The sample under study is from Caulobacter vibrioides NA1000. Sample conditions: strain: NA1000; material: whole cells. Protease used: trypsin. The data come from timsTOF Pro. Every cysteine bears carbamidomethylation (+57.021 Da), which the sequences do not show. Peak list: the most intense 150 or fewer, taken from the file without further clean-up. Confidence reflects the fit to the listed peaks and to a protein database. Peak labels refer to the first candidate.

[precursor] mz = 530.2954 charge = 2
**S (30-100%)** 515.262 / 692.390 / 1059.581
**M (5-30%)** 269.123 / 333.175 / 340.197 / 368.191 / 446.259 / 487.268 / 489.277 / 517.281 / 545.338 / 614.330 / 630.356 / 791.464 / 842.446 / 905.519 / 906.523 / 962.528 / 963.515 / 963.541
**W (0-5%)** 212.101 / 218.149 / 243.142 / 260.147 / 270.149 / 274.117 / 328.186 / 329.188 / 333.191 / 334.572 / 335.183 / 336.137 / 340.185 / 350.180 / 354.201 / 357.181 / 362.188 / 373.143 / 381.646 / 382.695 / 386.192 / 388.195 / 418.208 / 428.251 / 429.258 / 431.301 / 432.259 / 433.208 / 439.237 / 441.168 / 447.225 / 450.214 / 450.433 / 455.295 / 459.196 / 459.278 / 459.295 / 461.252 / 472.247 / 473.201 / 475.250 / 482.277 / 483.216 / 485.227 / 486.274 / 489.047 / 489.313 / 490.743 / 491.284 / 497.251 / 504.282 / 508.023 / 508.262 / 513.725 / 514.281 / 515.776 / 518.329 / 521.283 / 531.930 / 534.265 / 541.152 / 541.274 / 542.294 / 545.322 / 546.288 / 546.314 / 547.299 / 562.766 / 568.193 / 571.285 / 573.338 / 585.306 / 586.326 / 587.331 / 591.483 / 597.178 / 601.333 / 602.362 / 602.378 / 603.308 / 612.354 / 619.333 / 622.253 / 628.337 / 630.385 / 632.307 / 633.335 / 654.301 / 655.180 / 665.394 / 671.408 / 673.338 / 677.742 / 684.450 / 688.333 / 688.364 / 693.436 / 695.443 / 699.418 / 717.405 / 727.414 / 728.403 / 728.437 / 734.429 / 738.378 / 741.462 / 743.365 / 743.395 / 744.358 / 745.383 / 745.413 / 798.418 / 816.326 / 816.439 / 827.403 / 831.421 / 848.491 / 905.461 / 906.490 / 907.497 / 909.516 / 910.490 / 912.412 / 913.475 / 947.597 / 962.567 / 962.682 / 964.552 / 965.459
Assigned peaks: y2 +AK 218.149; y3 +D 333.175; y4 +I 446.259; y5 +V 545.322; y6 +F 692.390; y7 +V 791.464; y8 +G 848.491; y9 +G 905.519; y10 +G 962.528; b3 +PGG 212.101; b4 +G 269.123; b5 +V 368.191; b6 +F 515.262; b7 +V 614.330; b8 +I 727.414; b9 +D 842.446; b10 +A 913.475; y4-H2O 428.251; b5-H2O 350.180; b6-H2O 497.251; a5 340.197; a6 487.268; a8 699.418; parent-H2O 2+ 521.283; parent 1059.581; int VID 328.186; int VFVI 459.295; int FVID 475.250; y9 iso1 906.523
Shortlist:
- PGGGVFVIDAK | 99%
Modified residues: none | Formula: C49H78N12O14 | Mass error: +0.2 ppm | Explained intensity: 53% | Bond coverage: 10 of 10 | Protein's organism: Caulobacter vibrioides | Cleavage: one end was not made by the enzyme | Residues the ladder does not order: none